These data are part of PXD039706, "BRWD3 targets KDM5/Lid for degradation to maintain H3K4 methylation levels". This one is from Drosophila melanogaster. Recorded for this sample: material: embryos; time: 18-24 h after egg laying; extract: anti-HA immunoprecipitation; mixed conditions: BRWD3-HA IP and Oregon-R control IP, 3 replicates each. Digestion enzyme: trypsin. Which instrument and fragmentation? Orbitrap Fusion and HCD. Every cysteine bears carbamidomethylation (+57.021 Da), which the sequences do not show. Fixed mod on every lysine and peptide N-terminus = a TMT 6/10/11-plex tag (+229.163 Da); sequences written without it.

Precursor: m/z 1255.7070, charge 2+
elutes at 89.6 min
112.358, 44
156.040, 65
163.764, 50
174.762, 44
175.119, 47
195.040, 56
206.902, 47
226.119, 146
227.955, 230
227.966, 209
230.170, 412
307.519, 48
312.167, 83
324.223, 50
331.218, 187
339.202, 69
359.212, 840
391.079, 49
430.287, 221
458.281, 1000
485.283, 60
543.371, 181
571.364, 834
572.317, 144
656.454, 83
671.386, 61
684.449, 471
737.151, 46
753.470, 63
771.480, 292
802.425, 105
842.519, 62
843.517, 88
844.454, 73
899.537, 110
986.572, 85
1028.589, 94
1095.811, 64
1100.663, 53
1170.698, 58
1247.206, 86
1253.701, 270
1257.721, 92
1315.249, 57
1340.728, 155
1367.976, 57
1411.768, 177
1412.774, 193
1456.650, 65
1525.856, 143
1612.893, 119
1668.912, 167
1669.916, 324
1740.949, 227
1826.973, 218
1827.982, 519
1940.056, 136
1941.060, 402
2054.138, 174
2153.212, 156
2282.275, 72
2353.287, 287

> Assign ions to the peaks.
ion	m/z
y1	175.119
int PQ	226.119
intact tag	230.170
y3-NH3	312.167
a1	331.218
int PQL	339.202
b1	359.212
a2	430.287
b2	458.281
y5	485.283
a3	543.371
b3	571.364
y6	572.317
a4	656.454
y7	671.386
b4	684.449
b5-H2O	753.470
b5	771.480
y8	802.425
b6	842.519
b7	899.537
b8	986.572
y10	1028.589
b10	1170.698
p-NH3^2	1247.206
y12	1253.701
b11	1257.721
y13	1340.728
y14	1411.768
y14 isotope	1412.774
y17	1668.912
y17 isotope	1669.916
y19	1826.973
y20	1940.056

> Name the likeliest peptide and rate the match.
EVILSAGSLASPQLLMVSGVGPR - 90%